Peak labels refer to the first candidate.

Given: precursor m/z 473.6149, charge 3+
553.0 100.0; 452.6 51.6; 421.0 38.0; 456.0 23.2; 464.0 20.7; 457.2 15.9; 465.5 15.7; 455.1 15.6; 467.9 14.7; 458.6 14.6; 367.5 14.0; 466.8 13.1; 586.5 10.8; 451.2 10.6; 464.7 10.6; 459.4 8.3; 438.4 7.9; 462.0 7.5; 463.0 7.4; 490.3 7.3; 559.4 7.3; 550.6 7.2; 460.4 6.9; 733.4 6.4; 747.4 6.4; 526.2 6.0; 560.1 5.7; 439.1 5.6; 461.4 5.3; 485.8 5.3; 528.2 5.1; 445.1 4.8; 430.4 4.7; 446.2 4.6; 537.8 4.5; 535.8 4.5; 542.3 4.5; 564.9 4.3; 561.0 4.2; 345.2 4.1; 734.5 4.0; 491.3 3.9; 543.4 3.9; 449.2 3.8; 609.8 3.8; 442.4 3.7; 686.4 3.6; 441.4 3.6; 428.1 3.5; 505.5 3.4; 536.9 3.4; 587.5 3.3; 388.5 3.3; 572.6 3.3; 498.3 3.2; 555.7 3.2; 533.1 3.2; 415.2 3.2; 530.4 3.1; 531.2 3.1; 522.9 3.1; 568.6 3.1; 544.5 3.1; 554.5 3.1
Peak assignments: 465.5 y8(2+); 467.9 prec-H2O(3+); 367.5 y6(2+); 586.5 y5; 490.3 b4; 733.4 y6; 345.2 y3; 734.5 y6 M+1; 686.4 b6
Proposed peptides:
- RIGYPVM(+15.99)IKAVR (good)
Calculated mass: 1417.8228 Da
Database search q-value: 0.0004
Taxon: Homo sapiens
Observed mass: 1417.823 Da
Stretches of unproven order: R1-Y4, P5-V6, I8-K9, A10-R12

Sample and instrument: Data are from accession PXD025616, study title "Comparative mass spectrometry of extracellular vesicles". Species listed for the study: Homo sapiens and Mus musculus. Recorded for this sample: treatment: ITGAV immunoprecipitation; extract: anti-ITGAV pull-down with streptavidin magnetic beads. Proteins were proteolysed with trypsin. Instrument: Orbitrap Fusion Lumos (fragmentation by CID). Fragment tolerance: 0.5 m/z.